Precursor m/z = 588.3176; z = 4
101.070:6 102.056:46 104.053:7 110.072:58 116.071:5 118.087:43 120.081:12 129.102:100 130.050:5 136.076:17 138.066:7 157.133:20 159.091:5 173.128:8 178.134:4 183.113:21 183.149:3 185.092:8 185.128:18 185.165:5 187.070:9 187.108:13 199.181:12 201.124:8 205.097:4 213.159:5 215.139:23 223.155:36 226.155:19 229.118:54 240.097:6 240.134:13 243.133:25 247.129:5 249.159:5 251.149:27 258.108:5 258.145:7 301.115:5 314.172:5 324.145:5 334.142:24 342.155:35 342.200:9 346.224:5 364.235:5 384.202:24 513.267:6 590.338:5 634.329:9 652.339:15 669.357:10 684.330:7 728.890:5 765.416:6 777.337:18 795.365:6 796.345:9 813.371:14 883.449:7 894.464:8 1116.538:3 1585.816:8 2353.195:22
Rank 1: HIISSNLEKIVNPKGEEKPSM, probability 0.90
Modified residues: none
Chemical formula: C102H172N28O33S
Theoretical neutral mass: 2349.2362 Da
Error: +2.2 ppm
Backbone bonds with an ion: 8 of 20
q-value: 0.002
From protein: Proteasome activator complex subunit 2 (Psme2, P97372)
Protein positions: 218-238
Organism: Mus musculus
Neutral mass: 2349.241 Da
Order not shown by the fragments: H1-I2, S4-N6, K9-V11, N12-K14, G15-K18, P19-M21
Fragment ions: y3 +PSM (334.14) | y7 (777.34) | y10 +NPK (1116.54) | y13(2+) +KIV (728.89) | y14 +E (1585.82) | b2 +HI (251.15) | b3 +I (364.24) | b6 +SSN (652.34) | b7 +L (765.42) | b8 +E (894.46) | b3-H2O (346.22) | b6-H2O (634.33) | a2 (223.16) | PKGEEK internal (669.36) | E immonium (102.06) | M immonium (104.05) | H immonium (110.07)

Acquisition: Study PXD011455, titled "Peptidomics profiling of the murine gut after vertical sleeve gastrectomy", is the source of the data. Organism of origin: Mus musculus. Tissue homogenised in 6M guanidine HCl, proteins precipitated with 80% acetonitrile, HLB micro-elution SPE, reduction and alkylation; nano and normal flow LC-MS/MS on Ultimate 3000 with Q Exactive Plus, data-dependent acquisition, intact peptide search. Recorded for this sample: extract: 80% acetonitrile supernatant, HLB solid phase extraction, reduced and alkylated peptides. Which protease was used? None; the peptides were measured undigested.